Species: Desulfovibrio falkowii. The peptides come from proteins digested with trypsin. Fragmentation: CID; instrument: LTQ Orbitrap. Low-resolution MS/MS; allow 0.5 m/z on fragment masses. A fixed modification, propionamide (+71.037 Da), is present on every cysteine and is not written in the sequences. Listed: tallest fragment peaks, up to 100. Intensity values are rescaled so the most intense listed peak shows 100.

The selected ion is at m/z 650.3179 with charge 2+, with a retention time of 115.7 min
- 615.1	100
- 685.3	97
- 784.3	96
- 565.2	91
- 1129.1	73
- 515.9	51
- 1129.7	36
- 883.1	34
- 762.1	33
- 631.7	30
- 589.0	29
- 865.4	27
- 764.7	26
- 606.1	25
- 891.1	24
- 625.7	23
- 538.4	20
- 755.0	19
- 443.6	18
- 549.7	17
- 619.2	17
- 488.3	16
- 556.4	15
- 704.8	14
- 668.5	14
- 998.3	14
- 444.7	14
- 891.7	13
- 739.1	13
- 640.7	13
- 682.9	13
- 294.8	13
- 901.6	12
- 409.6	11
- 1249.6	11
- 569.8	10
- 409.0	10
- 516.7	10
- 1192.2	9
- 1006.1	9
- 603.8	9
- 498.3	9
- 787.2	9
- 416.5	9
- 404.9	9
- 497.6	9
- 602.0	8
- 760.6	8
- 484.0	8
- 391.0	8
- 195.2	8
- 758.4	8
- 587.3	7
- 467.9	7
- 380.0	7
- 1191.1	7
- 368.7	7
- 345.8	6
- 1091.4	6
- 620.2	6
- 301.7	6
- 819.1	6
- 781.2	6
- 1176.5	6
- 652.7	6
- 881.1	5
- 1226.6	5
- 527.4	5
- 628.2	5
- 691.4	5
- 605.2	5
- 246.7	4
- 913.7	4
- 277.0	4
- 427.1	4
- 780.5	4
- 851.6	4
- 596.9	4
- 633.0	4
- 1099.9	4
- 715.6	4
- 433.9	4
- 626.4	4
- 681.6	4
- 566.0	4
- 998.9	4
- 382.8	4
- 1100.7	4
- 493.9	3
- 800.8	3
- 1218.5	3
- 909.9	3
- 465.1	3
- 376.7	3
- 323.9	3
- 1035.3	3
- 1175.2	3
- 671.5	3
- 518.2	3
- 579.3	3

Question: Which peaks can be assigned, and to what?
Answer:
- 409.0: y3 +DFK
- 685.3: y5 +FE
- 784.3: y6 +V
- 883.1: y7 +V
- 998.3: y8 +D
- 1129.1: y9 +M
- 565.2: y9(2+)
- 515.9: b5
- 615.1: b6 +V
- 762.1: b7 +F
- 891.1: b8 +E
- 1006.1: b9 +D
- 391.0: y3-H2O

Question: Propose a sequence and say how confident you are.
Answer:
1) AVMDVVFEDFK	99%